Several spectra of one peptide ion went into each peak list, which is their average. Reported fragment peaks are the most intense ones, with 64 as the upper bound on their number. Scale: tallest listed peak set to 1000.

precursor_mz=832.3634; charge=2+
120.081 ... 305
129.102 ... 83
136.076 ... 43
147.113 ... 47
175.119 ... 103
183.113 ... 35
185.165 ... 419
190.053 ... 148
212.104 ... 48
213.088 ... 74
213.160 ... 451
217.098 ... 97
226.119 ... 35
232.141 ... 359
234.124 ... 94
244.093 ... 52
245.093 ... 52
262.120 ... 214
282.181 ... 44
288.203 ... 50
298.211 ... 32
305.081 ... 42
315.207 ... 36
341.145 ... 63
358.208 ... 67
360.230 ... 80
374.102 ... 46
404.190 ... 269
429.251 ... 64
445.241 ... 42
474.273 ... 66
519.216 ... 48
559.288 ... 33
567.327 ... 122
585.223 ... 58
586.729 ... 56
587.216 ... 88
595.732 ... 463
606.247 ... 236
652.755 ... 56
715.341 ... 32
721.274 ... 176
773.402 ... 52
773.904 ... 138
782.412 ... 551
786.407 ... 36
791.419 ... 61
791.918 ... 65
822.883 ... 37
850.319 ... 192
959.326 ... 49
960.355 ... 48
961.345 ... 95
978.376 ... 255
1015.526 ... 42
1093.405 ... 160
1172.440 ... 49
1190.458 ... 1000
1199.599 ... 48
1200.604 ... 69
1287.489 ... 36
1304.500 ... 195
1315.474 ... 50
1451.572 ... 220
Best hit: LVFNPDQEDSDGDGR - 0.99
Intensity explained: 71%
Backbone bonds with an ion: 12 of 14
Protein: Thrombospondin-2 (Thbs2, Q03350)
Protein positions: 914-928
Organism: Mus musculus
Peak annotations: y1 = 175.12 | y2 = 232.14 | y4 = 404.19 | y5 = 519.22 | y6 = 606.25 | y7 = 721.27 | y8 = 850.32 | y9 = 978.38 | y10 = 1093.41 | y11 = 1190.46 | y11++ = 595.73 | y12 = 1304.50 | y12++ = 652.76 | y13 = 1451.57 | b2 = 213.16 | b3 = 360.23 | b4 = 474.27 | y9-NH3 = 961.35 | y11-H2O = 1172.44 | y11-H2O++ = 586.73 | y11-NH3++ = 587.22 | a2 = 185.17 | internal NP = 212.10 | internal PD = 213.09 | internal FN-CO = 234.12 | internal DQ = 244.09 | internal FN = 262.12 | internal PDQ = 341.15 | internal PDQED = 585.22 | F immonium = 120.08

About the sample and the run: Organism of origin: Mus musculus. Fragmentation technique: HCD.